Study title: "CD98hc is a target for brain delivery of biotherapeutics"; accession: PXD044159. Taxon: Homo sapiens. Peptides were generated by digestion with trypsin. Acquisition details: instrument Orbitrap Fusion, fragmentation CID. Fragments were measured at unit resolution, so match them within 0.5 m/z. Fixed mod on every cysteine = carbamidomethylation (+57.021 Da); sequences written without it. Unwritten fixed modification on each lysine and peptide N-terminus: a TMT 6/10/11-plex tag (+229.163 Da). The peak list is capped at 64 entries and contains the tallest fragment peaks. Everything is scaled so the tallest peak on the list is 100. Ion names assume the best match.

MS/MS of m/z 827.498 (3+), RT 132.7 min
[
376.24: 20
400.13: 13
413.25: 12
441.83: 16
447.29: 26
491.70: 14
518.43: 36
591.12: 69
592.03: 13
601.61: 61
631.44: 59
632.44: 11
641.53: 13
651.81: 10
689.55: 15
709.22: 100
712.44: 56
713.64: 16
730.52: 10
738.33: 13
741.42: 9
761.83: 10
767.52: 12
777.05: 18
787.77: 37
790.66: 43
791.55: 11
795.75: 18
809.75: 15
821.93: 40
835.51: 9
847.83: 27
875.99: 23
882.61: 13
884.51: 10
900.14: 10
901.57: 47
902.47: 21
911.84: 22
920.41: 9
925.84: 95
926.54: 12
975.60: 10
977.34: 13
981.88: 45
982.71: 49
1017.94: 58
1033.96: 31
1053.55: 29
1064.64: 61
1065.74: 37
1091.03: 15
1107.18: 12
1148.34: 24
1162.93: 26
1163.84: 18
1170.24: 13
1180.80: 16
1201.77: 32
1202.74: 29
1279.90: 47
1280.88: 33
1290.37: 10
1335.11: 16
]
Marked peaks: 709.22 (b12^2), 925.84 (b16^2), 591.12 (b10^2), 601.61 (y9^2), 1064.64 (y8), 631.44 (y4), 1017.94 (b18^2), 712.44 (b5), 901.57 (y7), 1279.90 (b11), 790.66 (b13^2), 821.93 (parent-H2O^3), 1065.74 (y8 M+1), 518.43 (y3), 1280.88 (b11 M+1), 1201.77 (y9), 1202.74 (y9 M+1), 847.83 (b14^2), 447.29 (y2), 875.99 (b15^2), 902.47 (y7 M+1), 376.24 (y1), 1180.80 (b10), 1091.03 (y19^2), 641.53 (b4), 977.34 (y17^2), 882.61 (b7), 632.44 (y4 M+1), 730.52 (y5)
Plausible peptides:
  AVQLAIGVQAVHYNGVLAAK | near certain, 99%
Modified residues: only the fixed ones | Chemical formula: C108[13C]8H192N28[15N]2O29 | Backbone bonds with an ion: 15 of 19 | From protein: Protein 4.2 (EPB42, P16452) | Protein positions: 506-525 | Observed mass: 2479.472 Da